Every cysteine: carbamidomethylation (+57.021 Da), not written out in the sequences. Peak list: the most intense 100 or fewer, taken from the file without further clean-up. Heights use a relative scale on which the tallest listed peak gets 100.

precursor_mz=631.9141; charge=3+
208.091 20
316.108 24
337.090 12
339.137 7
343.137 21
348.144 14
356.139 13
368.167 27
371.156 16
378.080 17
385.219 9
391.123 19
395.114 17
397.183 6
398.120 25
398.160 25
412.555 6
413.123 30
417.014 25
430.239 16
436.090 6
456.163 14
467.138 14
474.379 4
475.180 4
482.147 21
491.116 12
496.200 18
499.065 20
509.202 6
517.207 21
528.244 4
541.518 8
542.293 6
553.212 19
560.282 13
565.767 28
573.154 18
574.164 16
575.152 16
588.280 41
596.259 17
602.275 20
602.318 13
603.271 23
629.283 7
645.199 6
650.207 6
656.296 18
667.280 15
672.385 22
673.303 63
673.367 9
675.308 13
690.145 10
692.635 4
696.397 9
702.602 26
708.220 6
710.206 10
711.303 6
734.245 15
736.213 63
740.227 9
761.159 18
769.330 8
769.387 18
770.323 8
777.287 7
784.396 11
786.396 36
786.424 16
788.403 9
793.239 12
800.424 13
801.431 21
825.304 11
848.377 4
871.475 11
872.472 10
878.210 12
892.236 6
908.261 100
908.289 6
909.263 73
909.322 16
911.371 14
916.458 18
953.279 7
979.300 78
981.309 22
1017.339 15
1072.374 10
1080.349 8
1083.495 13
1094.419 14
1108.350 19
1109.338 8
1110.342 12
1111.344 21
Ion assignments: 385.219: y3 +HTK, 602.275: y5 +GC, 673.303: y6 +A, 786.396: y7 +I, 413.123: b3 +HDC, 573.154: b4 +C, 736.213: b5 +Y, 793.239: b6 +G, 908.261: b7 +D, 979.300: b8 +A, 1108.350: b9 +E, 1083.495: y10-H2O, 395.114: b3-H2O, 708.220: a5, 1080.349: a9, 456.163: int GCHT, 909.263: b7 isotope
Top candidate: HDCCYGDAEIAGCHTK, probability 99%
Modifications: only the fixed ones
Monoisotopic mass: 1892.7240 Da
Matched intensity: 33%
Backbone bonds with an ion: 10 of 15
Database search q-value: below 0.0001
Observed mass: 1892.720 Da

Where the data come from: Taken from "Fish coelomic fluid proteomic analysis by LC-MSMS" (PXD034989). The digest was prepared with trypsin. The mass spectrometer used for acquisition was timsTOF Pro.